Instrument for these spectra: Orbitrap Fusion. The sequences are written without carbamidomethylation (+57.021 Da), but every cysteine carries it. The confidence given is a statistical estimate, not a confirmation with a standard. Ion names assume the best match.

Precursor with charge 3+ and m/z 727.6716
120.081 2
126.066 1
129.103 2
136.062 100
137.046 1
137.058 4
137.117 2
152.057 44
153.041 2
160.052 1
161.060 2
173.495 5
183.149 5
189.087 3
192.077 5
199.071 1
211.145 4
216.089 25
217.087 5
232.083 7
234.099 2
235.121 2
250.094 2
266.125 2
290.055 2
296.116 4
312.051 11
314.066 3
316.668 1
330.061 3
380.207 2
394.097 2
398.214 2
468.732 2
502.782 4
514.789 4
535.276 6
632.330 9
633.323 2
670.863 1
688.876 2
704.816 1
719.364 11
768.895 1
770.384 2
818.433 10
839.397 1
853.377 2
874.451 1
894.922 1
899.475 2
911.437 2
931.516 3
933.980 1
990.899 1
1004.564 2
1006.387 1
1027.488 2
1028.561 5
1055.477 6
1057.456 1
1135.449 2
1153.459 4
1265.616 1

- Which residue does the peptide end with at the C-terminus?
  Lysine, symbol K.

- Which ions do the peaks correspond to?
  719.364 (y6+), 818.433 (y7+), 632.330 (y5+), 1055.477 (b9-H3PO4+), 535.276 (y4+), 1028.561 (y9+), 217.087 (b2+), 514.789 (y9++), 1153.459 (b9+), 189.087 (a2+), 931.516 (y8+), 398.214 (y3+), 633.323 (y5+ 13C), 899.475 (y15++), 380.207 (y3-H2O+), 1135.449 (b9-H2O+), 120.081 (imm(F)), 770.384 (int(PFR[+10.0083]ETE)), 137.117 (y1-H2O+), 1265.616 (b11-H3PO4+), 768.895 (y13-NH3++), 316.668 (y5++), 933.980 (y16-H3PO4++), 199.071 (b2-H2O+)

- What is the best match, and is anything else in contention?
    SES[+79.9663]PFR[+10.0083]ETEPLVSPHQDK[+8.0142] (confident, 98%)

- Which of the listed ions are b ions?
  b2 and b9.